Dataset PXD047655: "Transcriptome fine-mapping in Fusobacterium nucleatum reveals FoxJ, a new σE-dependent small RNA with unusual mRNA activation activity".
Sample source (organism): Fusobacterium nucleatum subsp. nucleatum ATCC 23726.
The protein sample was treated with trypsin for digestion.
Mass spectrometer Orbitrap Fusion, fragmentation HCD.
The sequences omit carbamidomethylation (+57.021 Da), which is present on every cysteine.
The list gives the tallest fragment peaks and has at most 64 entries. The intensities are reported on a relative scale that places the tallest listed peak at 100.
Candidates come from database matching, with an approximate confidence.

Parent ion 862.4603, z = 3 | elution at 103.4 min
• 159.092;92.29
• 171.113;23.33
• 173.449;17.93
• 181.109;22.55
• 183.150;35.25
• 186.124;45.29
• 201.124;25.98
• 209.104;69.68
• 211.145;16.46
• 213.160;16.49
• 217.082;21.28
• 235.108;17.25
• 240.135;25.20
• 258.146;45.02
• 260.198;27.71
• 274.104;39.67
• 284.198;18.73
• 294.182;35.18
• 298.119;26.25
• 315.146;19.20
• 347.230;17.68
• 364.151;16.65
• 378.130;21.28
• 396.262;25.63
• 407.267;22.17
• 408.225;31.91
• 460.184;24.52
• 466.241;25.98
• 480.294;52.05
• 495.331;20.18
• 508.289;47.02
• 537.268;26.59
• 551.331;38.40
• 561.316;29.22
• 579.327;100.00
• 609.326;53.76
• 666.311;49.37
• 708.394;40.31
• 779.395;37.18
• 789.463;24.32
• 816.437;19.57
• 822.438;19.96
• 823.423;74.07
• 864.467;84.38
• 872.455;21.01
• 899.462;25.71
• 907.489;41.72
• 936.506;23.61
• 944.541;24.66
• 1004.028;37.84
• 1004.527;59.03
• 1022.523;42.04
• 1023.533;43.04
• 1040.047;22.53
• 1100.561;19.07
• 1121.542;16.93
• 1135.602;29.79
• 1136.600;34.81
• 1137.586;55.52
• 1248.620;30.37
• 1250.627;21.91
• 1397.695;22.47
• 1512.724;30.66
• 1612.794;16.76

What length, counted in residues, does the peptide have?
Residues: 23.

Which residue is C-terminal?
Lysine, i.e. K.

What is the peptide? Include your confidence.
  LGSIHAPIGKVDFDLDKIEENFK (confident)

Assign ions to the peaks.
y2 294.182, y3 408.225, y4 537.268, y5 666.311, y6 779.395, y7 907.489, y8 1022.523, y9 1135.602, y10 1250.627, y11 1397.695, y12 1512.724, y17 2+ 1004.028, b2 171.113, b3 258.146, b5 508.289, b6 579.327, b8 789.463, b3-H2O 240.135, b6-H2O 561.316, b21-H2O 2+ 1137.586, a5 480.294, a6 551.331, internal DFD 378.130, internal PIGK 396.262, internal PIGKV 495.331, y17 2+ isotope 1004.527, y8 isotope 1023.533, y9 isotope 1136.600

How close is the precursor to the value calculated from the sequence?
Taking 862.4585 as the calculated m/z, the error equals +2.1 ppm.

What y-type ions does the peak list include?
y2, y3, y4, y5, y6, y7, y8, y9, y10, y11, y12 and y17.